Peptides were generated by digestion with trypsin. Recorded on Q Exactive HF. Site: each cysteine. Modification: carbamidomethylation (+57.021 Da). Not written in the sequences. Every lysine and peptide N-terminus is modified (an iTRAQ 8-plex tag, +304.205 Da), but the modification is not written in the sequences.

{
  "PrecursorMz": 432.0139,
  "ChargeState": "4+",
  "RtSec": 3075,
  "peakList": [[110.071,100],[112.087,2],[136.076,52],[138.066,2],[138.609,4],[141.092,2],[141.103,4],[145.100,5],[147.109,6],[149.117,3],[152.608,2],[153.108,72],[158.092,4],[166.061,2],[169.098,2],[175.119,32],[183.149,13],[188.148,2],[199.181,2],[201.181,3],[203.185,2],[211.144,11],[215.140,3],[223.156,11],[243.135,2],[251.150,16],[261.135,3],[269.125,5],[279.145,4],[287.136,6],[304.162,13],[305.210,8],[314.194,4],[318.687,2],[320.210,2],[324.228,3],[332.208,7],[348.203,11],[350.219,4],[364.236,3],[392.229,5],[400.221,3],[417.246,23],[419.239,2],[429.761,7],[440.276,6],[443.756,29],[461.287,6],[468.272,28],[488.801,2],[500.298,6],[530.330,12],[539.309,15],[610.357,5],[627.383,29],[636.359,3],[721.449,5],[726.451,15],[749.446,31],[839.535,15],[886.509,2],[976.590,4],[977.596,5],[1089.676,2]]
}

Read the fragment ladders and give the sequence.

The neutral mass is 1724.026 Da for the 4+ precursor at m/z 432.0139.

y series (read from the C-terminus; start 19.018, water plus a proton):
y1 175.119: +156.101 = R
y2 304.162: +129.043 = E
y3 417.246: +113.084 = L/I
y4 530.330: +113.084 = L/I
y5 627.383: +97.053 = P
y6 726.451: +99.068 = V
y7 839.535: +113.084 = L/I
y8 976.590: +137.055 = H
y9 1089.676: +113.086 = L/I
The gap from the last y ion to the whole peptide (MH+) is 635.36, which corresponds to a stretch of undetermined residues

b ions: N-terminus first, starting mass one proton (1.007):
b1 468.272: +467.265 = Y with the terminal +304.21
b2 539.309: +71.037 = A
b3 636.359: +97.050 = P
b4 749.446: +113.087 = L/I
b5 886.509: +137.063 = H

Peptide matched to the spectrum: YAPLHLVPLIER, computed mass 1724.029 Da. Note that the steps do not separate L from I.

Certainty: 0.99
Labelled peaks: 110.071: H immonium, 112.087: R-NH3 immonium, 136.076: Y immonium, 141.103: int. AP-CO, 158.092: y1-NH3, 169.098: int. AP, 175.119: y1, 183.149: int. PL-CO, 211.144: int. PL, 215.140: int. IE-CO, 223.156: int. LH-CO, 243.135: int. IE, 251.150: int. LH, 287.136: y2-NH3, 304.162: y2, 305.210: intact tag, 314.194: y5++, 324.228: int. PLI, 348.203: int. PLH, 350.219: int. HLV, 364.236: int. LHL, 400.221: y3-NH3, 417.246: y3, 419.239: int. APLH, 440.276: a1, 443.756: b5++, 461.287: int. PLHL, 468.272: b1, 488.801: y8++, 500.298: b6++, 530.330: y4, 539.309: b2, 610.357: y5-NH3, 627.383: y5, 636.359: b3, 721.449: a4, 726.451: y6, 749.446: b4, 839.535: y7, 886.509: b5, 976.590: y8, 977.596: y8 isotope, 1089.676: y9